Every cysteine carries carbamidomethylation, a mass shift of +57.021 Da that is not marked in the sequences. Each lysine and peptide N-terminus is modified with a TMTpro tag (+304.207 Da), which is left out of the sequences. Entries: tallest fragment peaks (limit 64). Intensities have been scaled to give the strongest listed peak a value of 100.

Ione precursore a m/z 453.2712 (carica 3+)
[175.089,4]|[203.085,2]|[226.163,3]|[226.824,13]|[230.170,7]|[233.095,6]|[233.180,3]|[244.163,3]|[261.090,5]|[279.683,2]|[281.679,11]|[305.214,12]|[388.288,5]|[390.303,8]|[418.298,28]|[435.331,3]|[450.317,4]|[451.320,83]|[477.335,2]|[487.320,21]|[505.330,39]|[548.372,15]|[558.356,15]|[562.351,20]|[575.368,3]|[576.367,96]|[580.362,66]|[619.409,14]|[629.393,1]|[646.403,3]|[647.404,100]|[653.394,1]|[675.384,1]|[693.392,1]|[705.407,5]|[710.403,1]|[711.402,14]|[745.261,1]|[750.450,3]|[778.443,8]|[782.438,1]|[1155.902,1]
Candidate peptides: {"ISAAMEK": "98%"}
Formula: C47[13C]14H106N10[15N]4O17S | Calculated monoisotopic mass: 1356.7932 Da | Precursor mass error: -1.1 ppm | Explained intensity: 91% | Bonds covered: 6 of 6 | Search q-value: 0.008 | Order taken from the database: none
What each peak is:
647.40 → b4
576.37 → b3
451.32 → y1
580.36 → y2
505.33 → b2
418.30 → b1
487.32 → b2-H2O
562.35 → y2-H2O
558.36 → b3-H2O
548.37 → a3
711.40 → y3
619.41 → a4
305.21 → whole tag
281.68 → y2-H2O++
390.30 → a1
778.44 → b5
233.10 → internal ME-CO
261.09 → internal ME
175.09 → internal AM-CO
226.16 → y1++
750.45 → a5
203.09 → internal AM
477.34 → a2
629.39 → b4-H2O
782.44 → y4
693.39 → y3-H2O

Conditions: The protein sample was treated with trypsin for digestion. Data acquired on Orbitrap Fusion Lumos.